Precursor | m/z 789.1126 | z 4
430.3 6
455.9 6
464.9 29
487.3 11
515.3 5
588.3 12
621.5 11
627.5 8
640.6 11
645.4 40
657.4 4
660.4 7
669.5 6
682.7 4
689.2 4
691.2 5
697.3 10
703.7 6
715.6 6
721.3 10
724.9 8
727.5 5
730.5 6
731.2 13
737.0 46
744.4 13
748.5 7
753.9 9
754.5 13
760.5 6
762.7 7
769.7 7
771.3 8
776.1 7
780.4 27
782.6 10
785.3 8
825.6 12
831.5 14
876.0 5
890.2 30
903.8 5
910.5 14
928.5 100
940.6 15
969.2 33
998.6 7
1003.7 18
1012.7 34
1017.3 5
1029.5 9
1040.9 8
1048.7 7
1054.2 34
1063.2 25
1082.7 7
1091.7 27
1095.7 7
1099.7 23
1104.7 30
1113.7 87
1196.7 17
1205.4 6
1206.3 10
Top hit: SEDNQERSRTGSESSQTGSTTPSVGTGPTGR, confident
PTMs: none
Chemical formula: C121H201N43O56
Mass error: +0.3 ppm
Backbone bonds with an ion: 13 of 30
Order not shown by the fragments: S1-S8, R9-S14, S15-Q16, G27-R31
Annotation:
y10+	928.5
b21++	1113.7
y23+++	737.0
y7+	645.4
b19++	1012.7
b20-H2O++	1054.2
b18++	969.2
b16++	890.2
y23++ or b21-H2O++	1104.7
y10++ or b8-H2O++	464.9
b20++	1063.2
b19-H2O++	1003.7
b23-H2O++	1196.7
b17++	940.6
y10-H2O+	910.5
y9+	831.5
y8+	744.4
y6+	588.3
y5+	487.3
b14++	782.6
y11+	1029.5
y11++	515.3

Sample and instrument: The sample was sourced from Pogona vitticeps. The protein sample was treated with trypsin for digestion. Instrument used: Orbitrap Fusion Lumos. Fragments were measured at unit resolution, so match them within 0.5 m/z.